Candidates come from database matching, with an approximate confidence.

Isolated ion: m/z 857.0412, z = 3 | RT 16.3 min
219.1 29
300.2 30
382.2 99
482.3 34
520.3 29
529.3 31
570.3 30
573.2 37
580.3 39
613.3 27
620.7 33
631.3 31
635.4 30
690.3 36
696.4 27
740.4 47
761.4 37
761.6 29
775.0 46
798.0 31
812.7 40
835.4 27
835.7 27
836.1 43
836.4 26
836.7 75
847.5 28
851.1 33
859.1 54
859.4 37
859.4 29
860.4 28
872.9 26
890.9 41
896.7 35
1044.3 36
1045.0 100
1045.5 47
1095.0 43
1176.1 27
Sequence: M(ox)AYVDVINAHMGADDDTTLDEEK
ID confidence: 90%
Other possibilities: none
Mods: oxidation on M1; Molecular formula: C106H165N27O43S2; Theoretical neutral mass: 2568.0996 Da; Error: +0.8 ppm; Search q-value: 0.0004; Organism: Saccharomyces cerevisiae; Order taken from the database: M1-A2, D5-M11, G12-D16, T17-L19, D20-K23
Matched peaks: 520.3 (y4), 835.4 (y7), 1045.0 (y19++), 1176.1 (y21++), 219.1 (b2), 382.2 (b3), 631.3 (b11++), 851.1 (precursor-H2O+++)

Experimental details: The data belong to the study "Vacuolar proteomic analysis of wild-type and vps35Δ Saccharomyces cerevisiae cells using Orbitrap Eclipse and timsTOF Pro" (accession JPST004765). Species sampled: Saccharomyces cerevisiae. The digesting enzyme was trypsin. Fragment tolerance: 0.5 m/z.